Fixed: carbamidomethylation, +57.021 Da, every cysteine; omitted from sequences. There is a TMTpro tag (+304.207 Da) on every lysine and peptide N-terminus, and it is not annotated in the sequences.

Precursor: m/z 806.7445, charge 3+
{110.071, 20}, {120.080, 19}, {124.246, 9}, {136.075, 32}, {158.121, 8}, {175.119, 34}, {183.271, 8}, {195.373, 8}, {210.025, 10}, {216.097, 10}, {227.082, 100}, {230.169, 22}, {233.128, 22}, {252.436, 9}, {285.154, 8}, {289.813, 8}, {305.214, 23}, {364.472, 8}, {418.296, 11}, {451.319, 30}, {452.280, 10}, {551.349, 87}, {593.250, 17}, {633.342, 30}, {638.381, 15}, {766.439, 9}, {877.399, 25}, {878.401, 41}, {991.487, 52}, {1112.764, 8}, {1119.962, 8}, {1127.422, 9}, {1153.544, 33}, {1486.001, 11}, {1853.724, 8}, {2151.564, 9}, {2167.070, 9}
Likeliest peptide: FVSQTNGNLYIANVESSDR (prob. 90%)
Modified residues: only the fixed ones | Intensity explained: 40% | Backbone bonds with an ion: 8 of 18 | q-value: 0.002 | Organism: Rattus norvegicus | Residues whose order the peaks leave open: T5-L9, Y10-I11, A12-V14, E15-D18
Ions assigned:
175.12	y1
593.25	y5
877.40	y8
1153.54	y10
452.28	b1
551.35	b2
638.38	b3
766.44	b4
285.15	int. GNL
120.08	Imm-F
136.08	Imm-Y
305.21	whole tag

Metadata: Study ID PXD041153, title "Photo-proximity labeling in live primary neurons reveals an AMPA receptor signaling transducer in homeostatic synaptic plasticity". The specimen is from Rattus norvegicus. Recorded for this sample: material: primary neurons. The digest was prepared with trypsin. Acquisition instrument: Orbitrap Exploris 480. These are deconvoluted peaks, so an ion of higher charge, the precursor included, can appear at its 1+ m/z.